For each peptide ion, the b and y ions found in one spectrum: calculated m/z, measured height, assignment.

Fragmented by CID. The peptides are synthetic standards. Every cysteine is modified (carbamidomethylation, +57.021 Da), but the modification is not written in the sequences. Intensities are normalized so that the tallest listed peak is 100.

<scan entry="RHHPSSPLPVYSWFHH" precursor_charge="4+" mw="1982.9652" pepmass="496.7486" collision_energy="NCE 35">
<mz_values>147.07 147.41 156.08 176.76 205.78 209.43 216.12 220.61 238.44 264.64 267.14 293.14 294.17 304.83 308.16 313.65 337.18 351.68 357.16 358.17 370.21 395.87 400.20 424.56 428.22 431.23 438.69 440.20 456.74 457.23 488.23 505.27 518.59 536.75 554.80 564.28 564.62 615.31 626.28 636.34 679.85 685.34 702.34 713.32 772.89 777.38 799.40 846.43 876.38 912.48 914.44 914.96 975.45 1009.53 1072.50 1108.60 1185.58 1282.64</mz_values>
<intensity_values>1 1 4 1 1 1 2 1 1 1 1 3 8 5 4 5 23 4 22 3 4 5 5 5 3 42 31 32 100 65 46 14 20 13 87 6 6 3 25 34 12 9 3 38 3 5 1 3 28 3 1 1 2 1 1 1 1 1</intensity_values>
<ion>"y2^2" "y3^3" "y1" "b4^3" "b5^3" "y4^3" "b3^2" "y3^2" "y5^3" "b4^2" "b7^3" "y2" "b2" "b8^3" "b5^2" "y4^2" "b9^3" "b6^2" "y5^2" "y8^3" "b10^3" "y9^3" "b7^2" "b11^3" "y10^3" "b3" "y6^2" "y3" "b8^2" "y11^3" "y7^2" "b9^2" "y13^3" "y8^2" "b10^2" "y14^3" "b14^3" "b5" "y4" "b11^2" "b12^2" "y11^2" "b6" "y5" "b13^2" "y13^2" "b7" "b14^2" "y6" "b8" "y15^2" "b15^2" "y7" "b9" "y8" "b10" "y9" "y10"</ion>
</scan>

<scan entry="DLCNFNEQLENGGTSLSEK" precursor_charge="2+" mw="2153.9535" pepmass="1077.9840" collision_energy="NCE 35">
<mz_values>363.19 389.15 476.27 503.19 511.24 563.30 631.81 650.26 664.35 696.34 721.37 753.36 764.30 778.39 883.91 892.44 893.35 963.93 1020.47 1021.40 1021.48 1134.49 1134.56 1262.62 1263.53 1377.57 1391.66 1434.60 1491.62 1505.71 1592.66 1652.78 1766.82 1792.78 1879.81</mz_values>
<intensity_values>23 6 7 3 1 20 1 19 12 1 16 1 6 58 4 75 35 34 12 100 100 96 96 43 35 29 35 13 9 44 11 14 15 23 5</intensity_values>
<ion>"y3" "b3" "y4" "b4" "y10^2" "y5" "y12^2" "b5" "y6" "y13^2" "y7" "y14^2" "b6" "y8" "y16^2" "y9" "b7" "y17^2" "y18^2" "b8" "y10" "b9" "y11" "y12" "b10" "b11" "y13" "b12" "b13" "y14" "b14" "y15" "y16" "b16" "b17"</ion>
</scan>

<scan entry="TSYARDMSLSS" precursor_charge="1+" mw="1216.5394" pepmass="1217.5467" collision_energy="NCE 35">
<mz_values>423.19 524.24 579.29 639.27 694.32 795.37 825.36 866.40 912.39 1025.47 1029.47 1112.50 1116.50</mz_values>
<intensity_values>1 1 25 1 74 7 10 12 10 27 21 100 11</intensity_values>
<ion>"b4" "y5" "b5" "y6" "b6" "y7" "b7" "y8" "b8" "b9" "y9" "b10" "y10"</ion>
</scan>

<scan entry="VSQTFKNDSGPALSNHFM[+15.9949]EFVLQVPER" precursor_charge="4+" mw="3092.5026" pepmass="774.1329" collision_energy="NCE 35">
<mz_values>304.16 314.67 315.17 346.19 371.22 401.21 403.21 416.21 494.28 500.28 504.24 516.59 554.61 563.28 581.28 610.96 616.80 621.31 628.34 632.32 659.98 673.34 677.34 691.38 696.35 702.99 716.86 725.36 741.43 752.01 785.04 801.72 822.73 831.41 840.49 842.41 844.42 865.42 874.92 893.44 898.44 915.94 920.45 927.12 930.79 931.47 966.99 969.81 987.56 989.46 998.82 1007.48 1015.51 1044.02 1053.98 1064.50 1087.54 1116.60 1127.52 1161.55 1177.05 1232.59 1233.59 1263.64 1297.62 1410.71 1460.20 1546.75</mz_values>
<intensity_values>2 4 1 1 12 44 1 2 3 38 2 5 4 3 2 12 13 5 69 5 20 22 24 7 13 41 5 11 71 51 58 4 53 3 15 6 10 42 33 11 100 11 6 17 4 11 7 10 9 14 11 10 11 6 30 12 5 2 69 1 82 1 12 1 9 1 1 1</intensity_values>
<ion>"y2" "y5^2" "b3" "b6^2" "y6^2" "y3" "b7^2" "b4" "y8^2" "y4" "b9^2" "y12^3" "y13^3" "b5" "b11^2" "b17^3" "b12^2" "y15^3" "y5" "y10^2" "b18^3" "b13^2" "y17^3" "b6" "y18^3" "b19^3" "b14^2" "y19^3" "y6" "b20^3" "b21^3" "y21^3" "b22^3" "y13^2" "y7" "b16^2" "y22^3" "b23^3" "y14^2" "y23^3" "b24^3" "b17^2" "b8" "y24^3" "b25^3" "y15^2" "y16^2" "y25^3" "y8" "b18^2" "y26^3" "b9" "y17^2" "y18^2" "b19^2" "b10" "y19^2" "y9" "b20^2" "b11" "b21^2" "b12" "b22^2" "y10" "b23^2" "y11" "b26^2" "b15"</ion>
</scan>

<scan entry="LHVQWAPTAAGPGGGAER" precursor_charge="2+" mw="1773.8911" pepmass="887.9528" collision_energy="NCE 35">
<mz_values>251.15 304.16 350.22 375.20 386.19 421.71 432.22 472.23 478.28 489.24 538.29 546.26 556.28 615.32 643.32 649.32 664.36 672.35 700.34 713.35 735.39 736.38 771.37 831.41 832.45 842.41 933.49 943.46 1004.53 1040.51 1075.57 1111.55 1132.59 1229.64 1286.66 1297.63 1343.69 1400.71 1425.69 1471.74 1524.76 1600.79 1661.81</mz_values>
<intensity_values>3 1 11 2 3 1 3 2 7 3 2 2 3 3 11 2 22 4 21 2 62 19 13 18 7 10 3 3 9 100 13 41 6 1 2 23 2 1 18 2 16 2 1</intensity_values>
<ion>"b2" "y2" "b3" "y3" "y9^2" "y10^2" "y4" "y11^2" "b4" "y5" "b10^2" "y6" "y13^2" "b12^2" "y7" "y14^2" "b5" "b14^2" "y8" "y15^2" "b6" "b16^2" "y9" "y17^2" "b7" "y10" "b8" "y11" "b9" "y12" "b10" "y13" "b11" "b12" "b13" "y14" "b14" "b15" "y15" "b16" "y16" "b17" "y17"</ion>
</scan>

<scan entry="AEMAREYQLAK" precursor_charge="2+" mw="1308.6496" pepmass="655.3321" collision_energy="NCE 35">
<mz_values>201.09 218.15 331.23 332.13 403.16 426.19 454.25 459.29 490.22 546.76 555.29 559.27 582.28 619.81 622.36 688.31 751.40 851.37 907.50 978.54 979.43 1092.51 1109.58 1163.55 1238.62</mz_values>
<intensity_values>4 18 15 2 6 4 9 6 21 23 100 12 3 5 22 17 8 25 3 5 67 75 6 96 1</intensity_values>
<ion>"b2" "y2" "y3" "b3" "b4" "b7^2" "y7^2" "y4" "b8^2" "b9^2" "y9^2" "b5" "b10^2" "y10^2" "y5" "b6" "y6" "b7" "y7" "y8" "b8" "b9" "y9" "b10" "y10"</ion>
</scan>

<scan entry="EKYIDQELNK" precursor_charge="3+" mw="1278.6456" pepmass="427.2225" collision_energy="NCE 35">
<mz_values>131.08 147.11 187.62 211.11 252.14 258.14 261.16 316.17 325.16 373.69 374.24 389.19 421.21 453.71 503.28 510.26 511.76 534.29 567.28 575.81 631.34 649.32 746.37 777.38 859.45 1019.50 1133.55</mz_values>
<intensity_values>1 10 4 1 4 5 22 53 2 22 100 5 6 4 74 3 7 2 5 3 52 9 4 1 1 1 1</intensity_values>
<ion>"y2^2" "y1" "y3^2" "b3^2" "y4^2" "b2" "y2" "y5^2" "b5^2" "y6^2" "y3" "b6^2" "b3" "b7^2" "y4" "b8^2" "y8^2" "b4" "b9^2" "y9^2" "y5" "b5" "y6" "b6" "y7" "b8" "b9"</ion>
</scan>

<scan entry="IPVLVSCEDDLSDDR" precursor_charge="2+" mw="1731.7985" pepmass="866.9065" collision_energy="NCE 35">
<mz_values>290.15 310.21 405.17 423.30 492.20 522.36 562.71 605.29 606.23 609.40 655.76 712.30 720.32 761.84 769.43 810.36 835.34 898.47 964.39 1013.50 1124.42 1128.52 1211.45 1241.61 1310.52 1328.64 1423.60 1443.67 1522.67 1558.69 1619.72</mz_values>
<intensity_values>6 14 2 8 9 14 1 14 2 3 2 2 11 2 1 33 10 4 11 6 25 12 100 6 44 1 26 10 9 4 1</intensity_values>
<ion>"y2" "b3" "y3" "b4" "y4" "b5" "y9^2" "y5" "y10^2" "b6" "y11^2" "y12^2" "y6" "y13^2" "b7" "y14^2" "y7" "b8" "y8" "b9" "y9" "b10" "y10" "b11" "y11" "b12" "y12" "b13" "y13" "b14" "y14"</ion>
</scan>

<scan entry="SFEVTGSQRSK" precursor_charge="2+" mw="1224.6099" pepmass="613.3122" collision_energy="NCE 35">
<mz_values>234.14 235.11 303.17 331.68 364.15 382.21 390.25 431.74 463.22 496.26 496.74 518.30 540.26 564.27 569.80 605.34 621.29 662.36 708.32 763.41 836.38 862.47 991.52 992.48 1079.51</mz_values>
<intensity_values>3 27 1 2 37 6 5 20 9 29 15 8 1 8 7 15 1 64 1 100 1 34 20 14 6</intensity_values>
<ion>"y2" "b2" "y5^2" "y6^2" "b3" "y7^2" "y3" "y8^2" "b4" "y9^2" "b9^2" "y4" "b10^2" "b5" "y10^2" "y5" "b6" "y6" "b7" "y7" "b8" "y8" "y9" "b9" "b10"</ion>
</scan>